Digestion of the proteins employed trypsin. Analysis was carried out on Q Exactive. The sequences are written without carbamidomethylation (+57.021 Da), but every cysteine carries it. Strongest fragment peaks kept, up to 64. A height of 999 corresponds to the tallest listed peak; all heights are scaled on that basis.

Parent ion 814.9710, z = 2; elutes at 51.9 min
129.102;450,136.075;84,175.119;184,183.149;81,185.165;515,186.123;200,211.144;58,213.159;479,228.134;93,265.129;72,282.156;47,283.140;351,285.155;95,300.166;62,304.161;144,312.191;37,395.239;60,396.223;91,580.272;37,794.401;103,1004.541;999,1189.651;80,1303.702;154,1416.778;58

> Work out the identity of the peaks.
175.12 y1 | 183.15 int. PI-CO | 185.17 a2 | 186.12 int. GK | 211.14 int. PI | 213.16 b2 | 228.13 int. IN | 285.16 int. ING | 300.17 int. NGK | 304.16 y2 | 312.19 int. PIT | 580.27 y4 | 794.40 y6 | 1004.54 y8 | 1189.65 y10 | 1303.70 y11 | 1416.78 y12

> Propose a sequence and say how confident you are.
LVINGKPITIFQ(deam)ER - confident